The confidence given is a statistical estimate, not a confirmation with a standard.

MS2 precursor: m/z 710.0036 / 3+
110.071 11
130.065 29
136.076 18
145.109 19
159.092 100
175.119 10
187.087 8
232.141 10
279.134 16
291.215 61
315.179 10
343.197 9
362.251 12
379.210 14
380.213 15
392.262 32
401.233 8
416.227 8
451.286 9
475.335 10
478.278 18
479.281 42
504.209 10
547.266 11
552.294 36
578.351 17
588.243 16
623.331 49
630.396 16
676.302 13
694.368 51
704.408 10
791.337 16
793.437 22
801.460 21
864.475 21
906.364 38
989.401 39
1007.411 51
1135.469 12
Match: [iTRAQ4plex]-SPSMEDDTWAAVAAC[Carbamidomethyl]TK[iTRAQ4plex]
Confidence: 99%
Runners-up: none found
Modified residues: an iTRAQ 4-plex tag on the N-terminus, carbamidomethylation on C15 and an iTRAQ 4-plex tag on K17
Chemical formula: C84[13C]6H142N22[15N]2O31S2
Calculated mass: 2126.9856 Da
Precursor mass error: +1.6 ppm
Explained intensity: 61%
Observed mass: 2126.989 Da
Order not fixed by the main ion series: P2-S3, E5-D6, W9-A10
Peak identities: whole tag at 145.109, Imm-W at 159.092, b1 at 232.141, y1 at 291.215, y2 at 392.262, b3 at 416.227, b4 at 547.266, y3 at 552.294, y4 at 623.331, y5 at 694.368, b6 at 791.337, y6 at 793.437, y7 at 864.475, b7 at 906.364, b8-H2O at 989.401, b8 at 1007.411

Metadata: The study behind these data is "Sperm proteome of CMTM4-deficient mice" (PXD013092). The sample originates from Mus musculus. Recorded for this sample: material: sperm; itraq mix: Cmtm4 knockout and wild type. Digested with trypsin. Instrument | Q Exactive.